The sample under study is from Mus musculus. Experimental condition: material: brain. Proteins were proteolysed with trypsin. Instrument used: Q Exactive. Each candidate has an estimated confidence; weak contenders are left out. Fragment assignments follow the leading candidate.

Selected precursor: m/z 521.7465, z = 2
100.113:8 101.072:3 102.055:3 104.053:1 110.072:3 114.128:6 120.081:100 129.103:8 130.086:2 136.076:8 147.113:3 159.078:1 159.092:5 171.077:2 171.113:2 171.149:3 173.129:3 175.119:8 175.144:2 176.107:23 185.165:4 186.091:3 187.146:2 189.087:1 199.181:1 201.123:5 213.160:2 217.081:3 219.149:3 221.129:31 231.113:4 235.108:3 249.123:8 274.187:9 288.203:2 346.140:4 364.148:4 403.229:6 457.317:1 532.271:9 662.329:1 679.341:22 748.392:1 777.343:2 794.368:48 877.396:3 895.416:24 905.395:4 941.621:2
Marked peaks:
y1 +R	175.119
y2 +V	274.187
y3 +E	403.229
y4 +E	532.271
y5 +F	679.341
y6 +D	794.368
y7 +T	895.416
b2 +FT	249.123
b3 +D	364.148
y6-NH3	777.343
y7-H2O	877.396
b2-H2O	231.113
b3-H2O	346.140
a2	221.129
int TD-CO	189.087
int TD	217.081
immonium E	102.055
immonium F	120.081
Best hit: FTDFEEVR (prob. 0.99)
Chemical formula: C47H67N11O16; Theoretical neutral mass: 1041.4767 Da; Explained intensity: 71%; Bonds covered: 7 of 7; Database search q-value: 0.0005; From protein: Dynamin-1 (Dnm1, P39053); Residues: 91-98; Neutral mass: 1041.478 Da; Stretches of unproven order: none